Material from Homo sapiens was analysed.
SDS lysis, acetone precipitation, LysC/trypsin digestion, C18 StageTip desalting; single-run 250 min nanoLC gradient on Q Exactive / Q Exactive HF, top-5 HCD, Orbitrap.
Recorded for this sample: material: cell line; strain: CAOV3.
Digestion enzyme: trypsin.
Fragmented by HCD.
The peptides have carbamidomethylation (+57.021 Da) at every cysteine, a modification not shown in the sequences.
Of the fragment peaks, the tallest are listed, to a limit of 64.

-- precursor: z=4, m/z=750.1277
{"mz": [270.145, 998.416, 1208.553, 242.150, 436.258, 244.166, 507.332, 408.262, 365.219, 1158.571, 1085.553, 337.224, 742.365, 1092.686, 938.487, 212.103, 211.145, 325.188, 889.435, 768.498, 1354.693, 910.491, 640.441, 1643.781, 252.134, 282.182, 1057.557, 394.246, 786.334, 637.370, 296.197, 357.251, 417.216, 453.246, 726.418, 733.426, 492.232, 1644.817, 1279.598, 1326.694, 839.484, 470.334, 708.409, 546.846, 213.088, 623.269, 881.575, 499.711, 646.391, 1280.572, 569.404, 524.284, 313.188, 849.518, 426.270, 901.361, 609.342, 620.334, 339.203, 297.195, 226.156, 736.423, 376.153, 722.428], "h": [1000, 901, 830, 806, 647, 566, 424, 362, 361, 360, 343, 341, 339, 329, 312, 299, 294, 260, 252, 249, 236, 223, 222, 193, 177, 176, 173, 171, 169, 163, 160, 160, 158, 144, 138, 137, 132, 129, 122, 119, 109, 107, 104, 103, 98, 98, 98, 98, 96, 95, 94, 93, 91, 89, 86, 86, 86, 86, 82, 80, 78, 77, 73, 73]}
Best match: (ac)-AGVFPYRGPGNPVPGPLAPLPDYMSEEK
Assignment confidence: probable
Lower-ranked matches: none close
Modifications: acetylation on the N-terminus
Calculated monoisotopic mass: 2996.4742 Da
Bond coverage: 11 of 27
Source protein: Pre-mRNA-processing-splicing factor 8 (PRPF8, Q6P2Q9)
Protein positions: 2-29
Taxon: Homo sapiens
Order taken from the database: A1-V3, P5-N11, P12-V13, P14-L17, P19-L20, S25-K28
Ion assignments:
| m/z | ion |
|---|---|
| 212.103 | internal-GPG |
| 242.150 | a3 |
| 252.134 | b3-H2O |
| 270.145 | b3 |
| 282.182 | internal-PLA |
| 339.203 | internal-GPLA |
| 365.219 | internal-PGPL |
| 376.153 | internal-PDY |
| 417.216 | b4 |
| 436.258 | internal-PGPLA |
| 492.232 | y4 |
| 499.711 | y8++ |
| 623.269 | y5 |
| 786.334 | y6 |
| 901.361 | y7 |
| 998.416 | y8 |
| 1158.571 | b11 |
| 1208.553 | y10 |
| 1279.598 | y11 |
| 1326.694 | a13 |
| 1354.693 | b13 |